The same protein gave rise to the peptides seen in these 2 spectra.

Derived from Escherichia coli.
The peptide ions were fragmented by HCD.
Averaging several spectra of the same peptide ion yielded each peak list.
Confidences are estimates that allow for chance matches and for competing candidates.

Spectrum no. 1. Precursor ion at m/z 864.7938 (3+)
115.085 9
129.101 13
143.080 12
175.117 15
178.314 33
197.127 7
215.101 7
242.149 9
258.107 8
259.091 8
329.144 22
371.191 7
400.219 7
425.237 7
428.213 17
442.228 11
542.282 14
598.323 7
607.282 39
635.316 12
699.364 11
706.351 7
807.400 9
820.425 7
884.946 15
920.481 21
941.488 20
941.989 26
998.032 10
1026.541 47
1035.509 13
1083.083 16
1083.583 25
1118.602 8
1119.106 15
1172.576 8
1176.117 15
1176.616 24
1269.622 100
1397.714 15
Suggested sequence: AAVDALGLLEEIKPHDLTVPYGDR (0.99)
Peak assignments: 115.085 -> a2 | 143.080 -> b2 | 175.117 -> y1 | 197.127 -> int(VP) | 215.101 -> int(VD) | 242.149 -> b3 | 259.091 -> int(EE) | 400.219 -> a5 | 428.213 -> b5 | 598.323 -> b7 | 607.282 -> y5 | 635.316 -> y11^2 | 699.364 -> y12^2 | 706.351 -> y6 | 807.400 -> y7 | 820.425 -> y14^2 | 884.946 -> y15^2 | 920.481 -> y8 | 941.488 -> y16^2 | 941.989 -> y16^2+i | 998.032 -> y17^2 | 1026.541 -> y18^2 | 1035.509 -> y9 | 1083.083 -> y19^2 | 1083.583 -> y19^2+i | 1118.602 -> y20^2 | 1119.106 -> y20^2+i | 1172.576 -> y10 | 1176.117 -> y21^2 | 1176.616 -> y21^2+i | 1269.622 -> y11 | 1397.714 -> y12

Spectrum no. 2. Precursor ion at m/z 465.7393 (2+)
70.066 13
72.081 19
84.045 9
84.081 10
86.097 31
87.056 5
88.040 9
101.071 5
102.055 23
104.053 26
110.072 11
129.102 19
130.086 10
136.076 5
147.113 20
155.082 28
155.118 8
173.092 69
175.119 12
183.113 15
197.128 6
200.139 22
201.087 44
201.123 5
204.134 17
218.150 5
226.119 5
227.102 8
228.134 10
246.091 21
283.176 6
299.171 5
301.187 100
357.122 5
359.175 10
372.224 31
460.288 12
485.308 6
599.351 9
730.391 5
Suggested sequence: AEMNIAPGK (0.99)
Peak assignments: 70.066 -> Imm-P | 84.045 -> Imm-E-H2O | 84.081 -> Imm-K-NH3 | 86.097 -> Imm-L/I | 87.056 -> Imm-N | 102.055 -> Imm-E | 104.053 -> Imm-M | 129.102 -> y1-H2O | 130.086 -> y1-NH3 | 147.113 -> y1 | 155.082 -> int(PG) | 173.092 -> a2 | 200.139 -> int(NI-CO) | 201.087 -> b2 | 204.134 -> y2 | 226.119 -> int(APG) | 228.134 -> int(NI) | 246.091 -> int(MN) | 283.176 -> y3-H2O | 299.171 -> int(NIA) | 301.187 -> y3 | 359.175 -> int(MNI) | 372.224 -> y4 | 485.308 -> y5 | 599.351 -> y6 | 730.391 -> y7

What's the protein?
Valine--tRNA ligase (valS, P07118).

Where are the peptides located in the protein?
AAVDALGLLEEIKPHDLTVPYGDR (346-369), AEMNIAPGK (812-820).

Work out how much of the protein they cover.
The peptides cover 33 of the 951 residues, i.e. 3%.